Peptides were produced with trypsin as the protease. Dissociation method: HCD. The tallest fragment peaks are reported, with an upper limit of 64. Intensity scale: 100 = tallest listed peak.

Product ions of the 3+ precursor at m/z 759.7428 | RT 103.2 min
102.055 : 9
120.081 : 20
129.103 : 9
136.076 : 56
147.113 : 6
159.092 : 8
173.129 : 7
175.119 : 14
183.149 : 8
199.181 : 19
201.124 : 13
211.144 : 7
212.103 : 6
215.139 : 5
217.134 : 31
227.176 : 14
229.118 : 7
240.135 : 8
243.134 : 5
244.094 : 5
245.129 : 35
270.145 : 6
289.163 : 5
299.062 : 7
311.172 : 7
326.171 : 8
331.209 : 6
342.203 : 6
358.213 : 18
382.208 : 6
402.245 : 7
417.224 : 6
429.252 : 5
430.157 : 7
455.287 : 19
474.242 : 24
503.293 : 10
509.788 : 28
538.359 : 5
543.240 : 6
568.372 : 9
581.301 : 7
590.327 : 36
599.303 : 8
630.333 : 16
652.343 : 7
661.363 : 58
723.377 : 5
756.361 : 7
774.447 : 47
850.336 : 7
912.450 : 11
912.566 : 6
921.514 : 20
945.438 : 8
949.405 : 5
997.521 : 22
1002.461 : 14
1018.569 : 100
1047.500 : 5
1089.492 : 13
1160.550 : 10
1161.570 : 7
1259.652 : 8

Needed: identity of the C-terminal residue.
R = arginine.

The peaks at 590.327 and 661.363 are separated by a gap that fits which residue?
It works out to 71.036, which fits alanine (A) (residue mass 71.037).

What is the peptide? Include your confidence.
LILDIGQEDYVPFLASTAGVR
ID confidence: 0.99

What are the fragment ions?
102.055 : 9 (Imm-E)
120.081 : 20 (Imm-F)
129.103 : 9 (?)
136.076 : 56 (Imm-Y)
147.113 : 6 (?)
159.092 : 8 (?)
173.129 : 7 (?)
175.119 : 14 (y1+)
183.149 : 8 (?)
199.181 : 19 (a2+)
201.124 : 13 (int(LD-CO))
211.144 : 7 (?)
212.103 : 6 (?)
215.139 : 5 (?)
217.134 : 31 (int(PF-CO))
227.176 : 14 (b2+)
229.118 : 7 (int(LD))
240.135 : 8 (?)
243.134 : 5 (?)
244.094 : 5 (?)
245.129 : 35 (int(PF))
270.145 : 6 (?)
289.163 : 5 (?)
299.062 : 7 (?)
311.172 : 7 (?)
326.171 : 8 (?)
331.209 : 6 (y3+)
342.203 : 6 (int(ILD))
358.213 : 18 (int(PFL))
382.208 : 6 (?)
402.245 : 7 (y4+)
417.224 : 6 (?)
429.252 : 5 (int(PFLA))
430.157 : 7 (int(GQED))
455.287 : 19 (b4+)
474.242 : 24 (?)
503.293 : 10 (y5+)
509.788 : 28 (y10++)
538.359 : 5 (?)
543.240 : 6 (?)
568.372 : 9 (b5+)
581.301 : 7 (?)
590.327 : 36 (y6+)
599.303 : 8 (?)
630.333 : 16 (?)
652.343 : 7 (?)
661.363 : 58 (y7+)
723.377 : 5 (?)
756.361 : 7 (?)
774.447 : 47 (y8+)
850.336 : 7 (?)
912.450 : 11 (?)
912.566 : 6 (?)
921.514 : 20 (y9+)
945.438 : 8 (?)
949.405 : 5 (?)
997.521 : 22 (b9+)
1002.461 : 14 (?)
1018.569 : 100 (y10+)
1047.500 : 5 (?)
1089.492 : 13 (?)
1160.550 : 10 (?)
1161.570 : 7 (?)
1259.652 : 8 (b11+)

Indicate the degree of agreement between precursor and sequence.
The m/z should be 759.7424 in theory, so the error is +0.6 ppm.

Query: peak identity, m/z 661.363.
The peak at m/z 661.363 is the ion y7+, which here means the last 7 residues (ASTAGVR), charge 1+.